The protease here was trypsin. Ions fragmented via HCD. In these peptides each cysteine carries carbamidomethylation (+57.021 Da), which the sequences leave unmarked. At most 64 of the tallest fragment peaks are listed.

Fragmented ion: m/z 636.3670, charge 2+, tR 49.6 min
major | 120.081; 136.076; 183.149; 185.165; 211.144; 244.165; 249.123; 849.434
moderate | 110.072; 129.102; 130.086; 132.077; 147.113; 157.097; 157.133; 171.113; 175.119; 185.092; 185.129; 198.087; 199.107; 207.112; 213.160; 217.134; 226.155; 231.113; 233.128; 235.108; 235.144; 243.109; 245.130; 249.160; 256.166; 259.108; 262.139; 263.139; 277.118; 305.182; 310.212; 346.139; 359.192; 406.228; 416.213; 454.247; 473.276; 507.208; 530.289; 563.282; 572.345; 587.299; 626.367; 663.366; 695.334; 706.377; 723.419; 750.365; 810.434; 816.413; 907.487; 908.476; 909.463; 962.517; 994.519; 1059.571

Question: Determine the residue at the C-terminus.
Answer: Lysine [K].

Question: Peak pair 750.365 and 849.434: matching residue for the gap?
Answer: The gap amounts to 99.069; the matching residue is valine (V) at residue mass 99.068.

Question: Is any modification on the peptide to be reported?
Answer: None to report.

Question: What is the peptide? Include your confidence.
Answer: LVPLVYVEDPK, 99%

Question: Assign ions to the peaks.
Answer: 244.165 -> y2; 185.165 -> a2; 136.076 -> imm. Y; 849.434 -> y7; 310.212 -> b3; 750.365 -> y6; 129.102 -> y1-18; 147.113 -> y1; 1059.571 -> y9; 213.160 -> b2; 530.289 -> y9(2+); 473.276 -> PLVY internal; 130.086 -> y1-17; 226.155 -> y2-18; 962.517 -> y8; 359.192 -> y3; 587.299 -> y5; 416.213 -> y7-18(2+); 507.208 -> YVED internal; 572.345 -> PLVYV internal

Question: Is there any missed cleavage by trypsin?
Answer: Missed cleavages: none.